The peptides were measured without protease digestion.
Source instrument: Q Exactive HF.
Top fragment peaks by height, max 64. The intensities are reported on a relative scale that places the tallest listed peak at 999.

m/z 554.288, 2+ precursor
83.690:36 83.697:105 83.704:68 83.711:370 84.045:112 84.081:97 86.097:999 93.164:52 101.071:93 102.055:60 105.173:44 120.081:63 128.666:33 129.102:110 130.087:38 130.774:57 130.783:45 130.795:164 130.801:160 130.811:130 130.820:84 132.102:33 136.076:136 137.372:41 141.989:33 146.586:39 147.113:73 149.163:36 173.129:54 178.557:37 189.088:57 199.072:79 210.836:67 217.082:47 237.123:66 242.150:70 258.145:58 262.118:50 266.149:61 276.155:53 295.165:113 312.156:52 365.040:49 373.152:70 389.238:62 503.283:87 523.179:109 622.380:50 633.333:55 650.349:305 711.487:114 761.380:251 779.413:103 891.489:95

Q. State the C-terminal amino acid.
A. It is lysine (K).

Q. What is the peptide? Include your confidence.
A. ESLQFNLEK (secure)

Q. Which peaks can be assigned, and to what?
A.
* 147.113 = y1 +K
* 276.155 = y2 +E
* 389.238 = y3 +L
* 503.283 = y4 +N
* 650.349 = y5 +F
* 891.489 = y7 +LQ
* 217.082 = b2 +ES
* 129.102 = y1-H2O
* 130.087 = y1-NH3
* 258.145 = y2-H2O
* 761.380 = y6-NH3
* 199.072 = b2-H2O
* 312.156 = b3-H2O
* 102.055 = a1
* 189.088 = a2
* 242.150 = internal LQ
* 262.118 = internal FN
* 84.045 = imm(E-H2O)
* 84.081 = imm(K-NH3)
* 86.097 = imm(L/I)
* 101.071 = imm(Q)
* 120.081 = imm(F)